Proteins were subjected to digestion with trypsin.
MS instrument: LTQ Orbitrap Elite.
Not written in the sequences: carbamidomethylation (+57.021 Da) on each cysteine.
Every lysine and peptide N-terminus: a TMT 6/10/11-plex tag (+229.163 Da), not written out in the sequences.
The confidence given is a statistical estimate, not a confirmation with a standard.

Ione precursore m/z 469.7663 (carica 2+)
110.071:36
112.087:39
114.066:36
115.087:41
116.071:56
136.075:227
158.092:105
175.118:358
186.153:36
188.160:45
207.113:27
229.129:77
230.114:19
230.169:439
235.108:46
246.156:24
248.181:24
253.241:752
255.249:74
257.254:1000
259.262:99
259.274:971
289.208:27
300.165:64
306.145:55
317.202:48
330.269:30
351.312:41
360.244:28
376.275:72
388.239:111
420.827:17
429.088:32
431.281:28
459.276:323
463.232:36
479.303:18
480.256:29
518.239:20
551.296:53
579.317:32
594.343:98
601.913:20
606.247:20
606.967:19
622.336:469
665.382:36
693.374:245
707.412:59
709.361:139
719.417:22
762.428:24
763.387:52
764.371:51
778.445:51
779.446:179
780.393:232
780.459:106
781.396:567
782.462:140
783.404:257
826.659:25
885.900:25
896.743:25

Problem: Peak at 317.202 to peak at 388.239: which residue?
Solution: Spacing 71.037 -> alanine (A), residue mass 71.037.

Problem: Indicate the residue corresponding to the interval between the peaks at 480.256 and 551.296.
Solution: The gap amounts to 71.040; the matching residue is alanine (A) at residue mass 71.037.

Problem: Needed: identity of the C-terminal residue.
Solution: The residue is arginine (R).

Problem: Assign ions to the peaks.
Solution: 175.12 (y1 +R) | 246.16 (y2 +A) | 480.26 (y4 +YA) | 551.30 (y5 +A) | 317.20 (b1 +S) | 388.24 (b2 +A) | 459.28 (b3 +A) | 622.34 (b4 +Y) | 693.37 (b5 +A) | 158.09 (y1-NH3) | 229.13 (y2-NH3) | 300.17 (y3-NH3) | 463.23 (y4-NH3) | 289.21 (a1) | 360.24 (a2) | 431.28 (a3) | 594.34 (a4) | 665.38 (a5) | 306.15 (int. AAY) | 112.09 (R-NH3 immonium) | 136.08 (Y immonium) | 230.17 (cleaved tag)

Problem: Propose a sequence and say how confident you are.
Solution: SAAYAAR (prob. 99%)

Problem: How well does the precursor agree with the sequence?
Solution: By calculation the m/z is 469.7665, which means an error of -0.4 ppm.

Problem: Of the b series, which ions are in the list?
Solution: b1, b2, b3, b4 and b5.

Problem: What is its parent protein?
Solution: S-adenosylmethionine synthase (MGAL_10B001377, A0A8B6BFG4), residues 309 to 315.

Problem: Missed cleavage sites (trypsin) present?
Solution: It has none.